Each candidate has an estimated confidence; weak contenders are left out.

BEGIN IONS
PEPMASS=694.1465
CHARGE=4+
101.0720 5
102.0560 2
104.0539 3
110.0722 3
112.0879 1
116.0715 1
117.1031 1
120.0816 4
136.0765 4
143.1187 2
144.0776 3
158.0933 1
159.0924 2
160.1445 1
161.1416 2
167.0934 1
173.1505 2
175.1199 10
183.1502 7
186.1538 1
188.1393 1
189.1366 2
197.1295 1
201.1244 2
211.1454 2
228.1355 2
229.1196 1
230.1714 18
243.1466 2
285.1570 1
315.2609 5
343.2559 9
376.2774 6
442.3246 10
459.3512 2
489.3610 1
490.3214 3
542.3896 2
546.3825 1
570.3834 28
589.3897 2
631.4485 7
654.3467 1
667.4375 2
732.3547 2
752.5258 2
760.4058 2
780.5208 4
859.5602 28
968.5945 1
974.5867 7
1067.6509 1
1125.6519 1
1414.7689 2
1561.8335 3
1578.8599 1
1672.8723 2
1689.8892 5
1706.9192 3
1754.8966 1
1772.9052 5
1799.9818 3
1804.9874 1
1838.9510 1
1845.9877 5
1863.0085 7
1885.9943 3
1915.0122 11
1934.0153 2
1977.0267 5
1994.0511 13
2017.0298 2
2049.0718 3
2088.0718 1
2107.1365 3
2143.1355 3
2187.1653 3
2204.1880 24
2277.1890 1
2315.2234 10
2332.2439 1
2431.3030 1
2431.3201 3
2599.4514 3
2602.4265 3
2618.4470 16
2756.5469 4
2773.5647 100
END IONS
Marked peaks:
101.0720  immonium Q
102.0560  immonium E
104.0539  immonium M
112.0879  immonium R-NH3
120.0816  immonium F
158.0933  y1-NH3
159.0924  immonium W
175.1199  y1
183.1502  internal PI-CO
201.1244  internal VE-CO
211.1454  internal PI
228.1355  internal VQ
229.1196  internal VE
230.1714  whole tag
285.1570  internal GVQ
315.2609  a1
343.2559  b1
442.3246  b2
542.3896  a3
570.3834  b3
631.4485  y3
667.4375  b4
752.5258  a5
780.5208  b5
859.5602  y5
968.5945  b7
974.5867  y6
1067.6509  b8
1414.7689  y9-NH3
1561.8335  y10-NH3
1578.8599  y10
1689.8892  y11-NH3
1706.9192  y11
1799.9818  b13
1845.9877  y13-NH3
1863.0085  y13
1915.0122  b14
1977.0267  y14-NH3
1994.0511  y14
2107.1365  y15
2143.1355  b16
2187.1653  y16-NH3
2204.1880  y16
2315.2234  y17-NH3
2332.2439  y17
2431.3201  y18
2599.4514  b18
2773.5647  parent
Hits:
#1 [+229.1629]-IVQPIMGVQFWRDDVEVK[+229.1629]R (secure, 99%)
Elemental formula: C121[13C]8H207N31[15N]2O32S; Calculated monoisotopic mass: 2772.5515 Da; Precursor error: +2.0 ppm; Explained intensity: 80%; Bond coverage: 13 of 18; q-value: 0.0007; Protein: Argininosuccinate synthase (argG, Q0JY61); Location: 216-234; Measured neutral mass: 2772.557 Da; Order taken from the database: F10-D13, V15-E16, V17-K18

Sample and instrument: In terms of species, the sample is from Cupriavidus necator H16. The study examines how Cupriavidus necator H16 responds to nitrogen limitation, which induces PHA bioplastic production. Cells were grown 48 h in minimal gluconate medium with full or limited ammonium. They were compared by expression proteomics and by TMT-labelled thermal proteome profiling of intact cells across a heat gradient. The sample: strain: H16; material: cells. The digestion used trypsin. Spectrometer: Q Exactive. The peak lists were processed by MaxQuant, which moves fragments of known charge to their 1+ m/z.